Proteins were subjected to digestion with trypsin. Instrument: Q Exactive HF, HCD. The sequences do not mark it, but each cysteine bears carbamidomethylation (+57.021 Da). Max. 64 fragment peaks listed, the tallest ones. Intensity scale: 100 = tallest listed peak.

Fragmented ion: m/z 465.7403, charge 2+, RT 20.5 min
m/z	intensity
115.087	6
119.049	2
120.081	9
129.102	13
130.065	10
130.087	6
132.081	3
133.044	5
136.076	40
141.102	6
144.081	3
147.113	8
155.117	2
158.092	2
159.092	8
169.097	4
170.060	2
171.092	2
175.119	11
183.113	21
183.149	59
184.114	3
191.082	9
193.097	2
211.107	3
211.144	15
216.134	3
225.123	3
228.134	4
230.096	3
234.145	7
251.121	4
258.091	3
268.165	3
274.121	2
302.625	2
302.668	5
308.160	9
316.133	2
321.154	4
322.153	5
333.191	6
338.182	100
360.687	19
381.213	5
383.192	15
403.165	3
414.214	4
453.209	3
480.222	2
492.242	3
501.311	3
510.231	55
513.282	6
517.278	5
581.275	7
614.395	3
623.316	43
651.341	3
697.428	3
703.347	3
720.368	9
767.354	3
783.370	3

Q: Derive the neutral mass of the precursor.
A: Computed: 929.466 Da. Method: (m/z − 1.00728) × 2.

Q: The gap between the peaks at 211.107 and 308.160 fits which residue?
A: Here the gap is 97.053, a match for proline (P) with its residue mass of 97.053.

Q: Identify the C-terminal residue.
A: Arginine (R)

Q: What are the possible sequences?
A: [Gln->pyro-Glu]-QVPLGDYR, confident, 99%

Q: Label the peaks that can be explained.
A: {"Imm-Y": 136.076, "y1-NH3": 158.092, "y1": 175.119, "a2": 183.113, "int PL-CO": 183.149, "b2-H2O": 193.097, "b2": 211.107, "int PL": 211.144, "int PLG": 268.165, "b3": 308.160, "y2-NH3": 321.154, "y2": 338.182, "y6^2+": 360.687, "int PLGD": 383.192, "y3": 453.209, "y4": 510.231, "y5": 623.316, "y6-NH3": 703.347, "y6": 720.368}

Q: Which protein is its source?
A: Elongation factor G, chloroplastic (LOC100820968, A0A0Q3E7E5), residues 75 to 82.

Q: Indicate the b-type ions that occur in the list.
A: b2 and b3.

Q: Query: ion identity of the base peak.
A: m/z 338.182 is labelled y2, which refers to the last 2 residues (YR), charge 1+.

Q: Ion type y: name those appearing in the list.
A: y1, y2, y3, y4, y5 and y6.